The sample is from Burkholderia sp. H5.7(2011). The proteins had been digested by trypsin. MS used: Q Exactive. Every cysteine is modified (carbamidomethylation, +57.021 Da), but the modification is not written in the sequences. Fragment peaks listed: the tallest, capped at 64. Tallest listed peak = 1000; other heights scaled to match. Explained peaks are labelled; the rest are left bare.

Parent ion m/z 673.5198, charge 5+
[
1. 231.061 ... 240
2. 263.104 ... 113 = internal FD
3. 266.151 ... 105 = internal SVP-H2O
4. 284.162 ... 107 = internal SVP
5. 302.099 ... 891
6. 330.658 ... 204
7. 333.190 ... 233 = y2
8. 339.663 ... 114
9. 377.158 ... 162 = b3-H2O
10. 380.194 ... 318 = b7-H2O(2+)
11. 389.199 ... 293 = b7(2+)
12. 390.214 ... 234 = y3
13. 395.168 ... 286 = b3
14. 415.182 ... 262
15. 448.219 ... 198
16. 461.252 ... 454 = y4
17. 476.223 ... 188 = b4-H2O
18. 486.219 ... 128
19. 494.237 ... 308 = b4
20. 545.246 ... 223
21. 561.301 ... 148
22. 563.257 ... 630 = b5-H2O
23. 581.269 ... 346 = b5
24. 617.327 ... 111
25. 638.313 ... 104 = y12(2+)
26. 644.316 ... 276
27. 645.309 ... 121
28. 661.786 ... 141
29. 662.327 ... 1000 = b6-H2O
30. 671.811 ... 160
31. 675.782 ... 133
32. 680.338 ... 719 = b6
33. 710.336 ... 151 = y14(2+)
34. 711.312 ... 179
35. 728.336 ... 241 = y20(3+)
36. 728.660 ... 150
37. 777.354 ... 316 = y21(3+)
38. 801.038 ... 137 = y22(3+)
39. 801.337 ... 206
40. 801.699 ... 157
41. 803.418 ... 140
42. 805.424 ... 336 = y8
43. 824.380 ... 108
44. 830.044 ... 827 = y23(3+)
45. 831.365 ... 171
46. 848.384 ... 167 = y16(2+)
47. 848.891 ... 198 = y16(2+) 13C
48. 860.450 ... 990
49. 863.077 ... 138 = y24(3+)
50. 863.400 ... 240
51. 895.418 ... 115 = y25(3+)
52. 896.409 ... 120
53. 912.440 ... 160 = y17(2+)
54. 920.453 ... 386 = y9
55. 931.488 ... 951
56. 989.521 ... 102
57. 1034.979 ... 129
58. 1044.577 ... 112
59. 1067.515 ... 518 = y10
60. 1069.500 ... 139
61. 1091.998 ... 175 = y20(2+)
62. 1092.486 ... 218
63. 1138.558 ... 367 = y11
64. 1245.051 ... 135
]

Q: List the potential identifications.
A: EQHVSVPVSAFDEDKFESGHAFDGSSIAGWK
ID confidence: near certain
Likely interfering peptide: DDALAGELLDASR/2 at m/z 673.33, with b2 231.061, b3 302.099, b4 415.182, y4 448.219, b5 486.219, y5 561.301, y8 860.450, y9 931.488, y10 1044.577